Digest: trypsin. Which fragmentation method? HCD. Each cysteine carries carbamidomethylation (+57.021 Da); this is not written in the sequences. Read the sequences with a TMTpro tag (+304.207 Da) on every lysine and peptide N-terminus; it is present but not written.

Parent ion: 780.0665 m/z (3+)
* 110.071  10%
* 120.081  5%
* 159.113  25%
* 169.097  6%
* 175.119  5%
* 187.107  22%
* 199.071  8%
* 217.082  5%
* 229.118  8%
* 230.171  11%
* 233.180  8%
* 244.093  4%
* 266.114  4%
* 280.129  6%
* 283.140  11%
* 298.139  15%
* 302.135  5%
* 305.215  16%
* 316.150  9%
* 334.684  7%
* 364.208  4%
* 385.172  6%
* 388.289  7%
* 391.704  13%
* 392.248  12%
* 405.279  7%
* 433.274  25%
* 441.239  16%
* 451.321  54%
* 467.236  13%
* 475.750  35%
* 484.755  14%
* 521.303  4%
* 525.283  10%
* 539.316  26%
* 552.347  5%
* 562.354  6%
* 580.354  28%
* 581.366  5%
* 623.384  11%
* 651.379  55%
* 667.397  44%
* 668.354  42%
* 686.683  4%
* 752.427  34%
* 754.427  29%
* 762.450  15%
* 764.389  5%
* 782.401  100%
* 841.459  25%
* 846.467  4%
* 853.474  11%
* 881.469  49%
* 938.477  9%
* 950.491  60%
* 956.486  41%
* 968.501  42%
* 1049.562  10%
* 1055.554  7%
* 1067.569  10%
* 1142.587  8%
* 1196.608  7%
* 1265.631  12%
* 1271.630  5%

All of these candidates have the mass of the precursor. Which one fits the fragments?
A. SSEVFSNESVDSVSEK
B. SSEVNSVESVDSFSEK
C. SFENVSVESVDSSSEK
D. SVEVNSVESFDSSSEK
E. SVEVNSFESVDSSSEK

(C)
b and y ions with a match: 6 for A, 4 for B, 16 for C, 7 for D and 12 for E.

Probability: 99%
Labelled peaks: 782.401 (b4) | 950.491 (b6-H2O) | 451.321 (y1) | 881.469 (b5) | 667.397 (y3) | 968.501 (b6) | 668.354 (b3) | 956.486 (y6) | 754.427 (y4) | 539.316 (b2) | 841.459 (y5) | 159.113 (internal VS-CO) | 187.107 (internal VS) | 305.215 (intact tag) | 298.139 (internal SVE-H2O) | 1265.631 (b9-H2O) | 392.248 (b1) | 853.474 (a5) | 1067.569 (b7) | 1049.562 (b7-H2O) | 938.477 (y6-H2O) | 316.150 (internal SVE) | 199.071 (internal ES-H2O) | 1142.587 (y8) | 229.118 (internal VE) | 1196.608 (b8) | 1055.554 (y7) | 169.097 (internal VS-H2O) | 562.354 (y2-H2O) | 217.082 (internal ES) | 764.389 (b4-H2O) | 302.135 (internal SVD) | 120.081 (Imm-F) | 1271.630 (y9) | 244.093 (internal EN) | 521.303 (b2-H2O)